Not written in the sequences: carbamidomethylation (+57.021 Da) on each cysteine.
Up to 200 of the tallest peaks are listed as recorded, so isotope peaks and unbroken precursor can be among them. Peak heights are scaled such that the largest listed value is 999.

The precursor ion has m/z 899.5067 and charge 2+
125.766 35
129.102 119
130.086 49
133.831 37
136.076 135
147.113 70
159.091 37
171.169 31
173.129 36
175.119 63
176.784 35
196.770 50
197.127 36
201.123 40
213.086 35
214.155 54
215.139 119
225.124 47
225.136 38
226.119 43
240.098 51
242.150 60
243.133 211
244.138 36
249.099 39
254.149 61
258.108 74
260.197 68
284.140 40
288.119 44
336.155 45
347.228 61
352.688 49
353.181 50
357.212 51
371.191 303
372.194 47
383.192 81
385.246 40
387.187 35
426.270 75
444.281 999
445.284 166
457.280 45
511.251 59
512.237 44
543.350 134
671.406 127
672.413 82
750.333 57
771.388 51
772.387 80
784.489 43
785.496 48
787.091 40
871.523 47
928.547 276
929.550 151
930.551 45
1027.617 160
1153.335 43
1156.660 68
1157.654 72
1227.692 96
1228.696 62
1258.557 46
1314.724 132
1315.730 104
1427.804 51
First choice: LEQLSAEVGSLGAVPSLK
How sure: probable, 90%
Chemical formula: C79H136N20O27 | Monoisotopic mass: 1796.9884 Da | Mass error: +5.8 ppm | Explained intensity: 77% | Backbone bonds with an ion: 15 of 17 | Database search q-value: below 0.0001 | Organism: Dicentrarchus labrax | Residues the ladder does not order: L1-E2, G12-A13
Peaks accounted for: 129.102 [y1-H2O] | 130.086 [y1-NH3] | 147.113 [y1] | 173.129 [internal LS-CO] | 197.127 [internal VP] | 201.123 [internal LS] | 214.155 [internal QL-CO] | 215.139 [a2] | 225.124 [b2-H2O] | 240.098 [internal EQ-H2O] | 242.150 [internal QL] | 243.133 [b2] | 244.138 [b2 13C] | 258.108 [internal EQ] | 260.197 [y2] | 288.119 [internal SAE] | 347.228 [y3] | 353.181 [b3-H2O] | 357.212 [internal VGSL] | 371.191 [b3] | 372.194 [b3 13C] | 387.187 [internal SAEV] | 426.270 [y4-H2O] | 444.281 [y4] | 445.284 [y4 13C] | 543.350 [y5] | 671.406 [y7] | 672.413 [y7 13C] | 771.388 [b7] | 784.489 [y8] | 871.523 [y9] | 928.547 [y10] | 929.550 [y10 13C] | 930.551 [y10 13C2] | 1027.617 [y11] | 1156.660 [y12] | 1157.654 [y12 13C] | 1227.692 [y13] | 1228.696 [y13 13C] | 1314.724 [y14] | 1315.730 [y14 13C] | 1427.804 [y15]

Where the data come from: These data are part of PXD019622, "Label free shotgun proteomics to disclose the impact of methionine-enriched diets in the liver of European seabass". The sample comes from Dicentrarchus labrax. Experimental condition: material: liver; time: 85 days of feeding. Cleavage enzyme: trypsin. The spectra were recorded on Q Exactive.